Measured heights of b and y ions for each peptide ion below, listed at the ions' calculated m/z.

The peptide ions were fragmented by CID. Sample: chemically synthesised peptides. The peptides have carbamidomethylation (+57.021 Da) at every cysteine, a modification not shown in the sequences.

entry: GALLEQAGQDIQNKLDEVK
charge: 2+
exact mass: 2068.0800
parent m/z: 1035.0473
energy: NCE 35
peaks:
355.23 = 6 [b_4]
375.22 = 9 [y_3]
484.28 = 13 [b_5]
490.25 = 21 [y_4]
601.32 = 2 [y_10^2]
603.33 = 24 [y_5]
612.34 = 11 [b_6]
665.35 = 9 [y_11^2]
683.37 = 19 [b_7]
693.86 = 3 [y_12^2]
729.38 = 7 [y_13^2]
731.43 = 18 [y_6]
733.88 = 2 [b_14^2]
740.39 = 8 [b_8]
790.43 = 3 [b_15^2]
793.41 = 13 [y_14^2]
845.47 = 31 [y_7]
847.94 = 8 [b_16^2]
857.93 = 10 [y_15^2]
868.45 = 10 [b_9]
912.46 = 12 [b_17^2]
914.48 = 39 [y_16^2]
961.99 = 5 [b_18^2]
971.02 = 35 [y_17^2]
973.53 = 24 [y_8]
983.48 = 25 [b_10]
1006.54 = 6 [y_18^2]
1086.62 = 64 [y_9]
1096.56 = 16 [b_11]
1201.64 = 48 [y_10]
1224.62 = 13 [b_12]
1329.70 = 15 [y_11]
1338.66 = 9 [b_13]
1386.72 = 100 [y_12]
1457.76 = 57 [y_13]
1466.76 = 8 [b_14]
1579.84 = 16 [b_15]
1585.82 = 10 [y_14]
1694.87 = 25 [b_16]
1714.86 = 13 [y_15]
1823.91 = 16 [b_17]
1827.94 = 2 [y_16]
1922.98 = 4 [b_18]
$$$$

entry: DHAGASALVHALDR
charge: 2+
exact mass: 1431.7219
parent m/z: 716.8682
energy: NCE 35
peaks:
253.09 = 19 [b_2]
290.15 = 2 [y_2]
324.13 = 16 [b_3]
381.15 = 6 [b_4]
403.23 = 5 [y_3]
452.19 = 16 [b_5]
474.27 = 16 [y_4]
539.22 = 15 [b_6]
555.31 = 2 [y_11^2]
590.83 = 25 [y_12^2]
610.26 = 9 [b_7]
611.33 = 41 [y_5]
629.81 = 2 [b_13^2]
659.35 = 100 [y_13^2]
710.39 = 25 [y_6]
723.34 = 8 [b_8]
822.41 = 26 [b_9]
823.48 = 29 [y_7]
894.52 = 24 [y_8]
959.47 = 13 [b_10]
981.55 = 45 [y_9]
1030.51 = 5 [b_11]
1052.58 = 13 [y_10]
1109.61 = 52 [y_11]
1143.59 = 6 [b_12]
1180.64 = 41 [y_12]
1258.62 = 13 [b_13]
$$$$

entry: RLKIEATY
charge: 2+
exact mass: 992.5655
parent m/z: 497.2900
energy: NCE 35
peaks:
182.08 = 11 [y_1]
270.19 = 5 [b_2]
283.13 = 21 [y_2]
320.71 = 3 [b_5^2]
354.17 = 2 [y_3]
356.23 = 8 [b_6^2]
362.70 = 11 [y_6^2]
398.29 = 100 [b_3]
406.75 = 32 [b_7^2]
483.21 = 4 [y_4]
511.37 = 11 [b_4]
640.41 = 23 [b_5]
711.45 = 32 [b_6]
724.39 = 2 [y_6]
812.50 = 9 [b_7]
$$$$

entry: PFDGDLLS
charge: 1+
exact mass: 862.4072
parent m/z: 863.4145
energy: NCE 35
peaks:
245.13 = 2 [b_2]
360.16 = 21 [b_3]
417.18 = 10 [b_4]
504.27 = 5 [y_5]
532.20 = 71 [b_5]
619.29 = 6 [y_6]
645.29 = 49 [b_6]
758.37 = 100 [b_7]
766.36 = 2 [y_7]
$$$$

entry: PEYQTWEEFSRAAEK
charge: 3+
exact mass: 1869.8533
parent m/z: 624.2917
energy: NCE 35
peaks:
227.10 = 9 [b_2]
390.17 = 3 [b_3]
404.72 = 4 [y_7^2]
418.23 = 2 [y_4]
469.24 = 4 [y_8^2]
518.22 = 5 [b_4]
533.76 = 2 [y_9^2]
574.33 = 2 [y_5]
661.36 = 2 [y_6]
677.33 = 14 [y_11^2]
727.32 = 1 [b_11^2]
741.35 = 12 [y_12^2]
762.84 = 2 [b_12^2]
798.36 = 3 [b_13^2]
805.35 = 5 [b_6]
808.43 = 3 [y_7]
822.89 = 100 [y_13^2]
862.88 = 6 [b_14^2]
887.41 = 32 [y_14^2]
934.39 = 1 [b_7]
937.47 = 2 [y_8]
1066.52 = 2 [y_9]
$$$$

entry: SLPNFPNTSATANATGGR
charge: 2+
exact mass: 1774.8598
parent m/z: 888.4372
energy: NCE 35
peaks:
559.29 = 4 [b_5]
575.29 = 2 [y_6]
646.33 = 1 [y_7]
682.83 = 1 [y_14^2]
747.37 = 3 [y_8]
788.38 = 100 [y_16^2]
818.41 = 1 [y_9]
871.43 = 2 [b_8]
905.44 = 2 [y_10]
1217.59 = 20 [y_13]
1364.66 = 2 [y_14]
$$$$

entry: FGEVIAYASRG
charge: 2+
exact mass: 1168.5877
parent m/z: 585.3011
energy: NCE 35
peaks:
205.10 = 5 [b_2]
232.14 = 6 [y_2]
319.17 = 21 [y_3]
334.14 = 19 [b_3]
390.21 = 36 [y_4]
418.73 = 3 [y_8^2]
433.21 = 35 [b_4]
483.26 = 5 [y_9^2]
511.77 = 3 [y_10^2]
546.29 = 41 [b_5]
547.79 = 81 [b_10^2]
553.27 = 65 [y_5]
617.33 = 33 [b_6]
624.31 = 100 [y_6]
737.39 = 79 [y_7]
780.39 = 21 [b_7]
836.46 = 21 [y_8]
851.43 = 38 [b_8]
938.46 = 10 [b_9]
965.51 = 5 [y_9]
1022.53 = 2 [y_10]
$$$$

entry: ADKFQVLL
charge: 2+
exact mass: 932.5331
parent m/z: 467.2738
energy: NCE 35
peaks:
132.10 = 1 [y_1]
187.07 = 4 [b_2]
245.19 = 29 [y_2]
315.17 = 6 [b_3]
344.25 = 13 [y_3]
345.18 = 8 [b_6^2]
401.73 = 100 [b_7^2]
462.23 = 1 [b_4]
590.29 = 22 [b_5]
619.38 = 8 [y_5]
689.36 = 64 [b_6]
747.48 = 11 [y_6]
802.45 = 65 [b_7]
862.50 = 1 [y_7]
$$$$

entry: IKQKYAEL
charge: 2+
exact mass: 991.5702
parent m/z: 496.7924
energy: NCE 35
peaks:
242.19 = 27 [b_2]
249.67 = 2 [b_4^2]
261.14 = 4 [y_2]
312.17 = 2 [y_5^2]
331.21 = 2 [b_5^2]
332.18 = 14 [y_3]
366.72 = 8 [b_6^2]
370.24 = 16 [b_3]
431.25 = 100 [b_7^2]
440.25 = 64 [y_7^2]
623.34 = 17 [y_5]
661.40 = 6 [b_5]
732.44 = 15 [b_6]
751.40 = 99 [y_6]
861.48 = 13 [b_7]
879.49 = 6 [y_7]
$$$$

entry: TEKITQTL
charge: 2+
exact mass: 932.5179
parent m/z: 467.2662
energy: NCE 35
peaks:
231.10 = 50 [b_2]
233.15 = 67 [y_2]
351.20 = 6 [b_6^2]
359.19 = 22 [b_3]
361.21 = 28 [y_3]
401.72 = 100 [b_7^2]
472.28 = 11 [b_4]
573.32 = 33 [b_5]
575.34 = 28 [y_5]
701.38 = 94 [b_6]
703.43 = 94 [y_6]
802.43 = 61 [b_7]
$$$$

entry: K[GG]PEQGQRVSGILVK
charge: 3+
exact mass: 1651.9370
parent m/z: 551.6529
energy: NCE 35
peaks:
246.18 = 4 [y_2]
340.20 = 8 [b_2]
359.27 = 2 [y_3]
436.29 = 1 [y_8^2]
469.24 = 7 [b_3]
469.74 = 5 [b_7^2]
500.32 = 1 [y_9^2]
519.28 = 2 [b_8^2]
529.37 = 6 [y_5]
562.79 = 2 [b_9^2]
591.30 = 6 [b_10^2]
592.86 = 23 [y_11^2]
597.30 = 3 [b_4]
616.40 = 5 [y_6]
647.85 = 45 [b_11^2]
657.38 = 37 [y_12^2]
704.39 = 59 [b_12^2]
705.91 = 100 [y_13^2]
715.47 = 2 [y_7]
753.92 = 41 [b_13^2]
$$$$

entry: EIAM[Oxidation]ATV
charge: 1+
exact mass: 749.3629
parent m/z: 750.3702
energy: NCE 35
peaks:
219.13 = 4 [y_2]
290.17 = 3 [y_3]
314.17 = 1 [b_3]
437.21 = 12 [y_4]
461.21 = 18 [b_4]
508.24 = 29 [y_5]
532.24 = 44 [b_5]
621.33 = 2 [y_6]
633.29 = 100 [b_6]
$$$$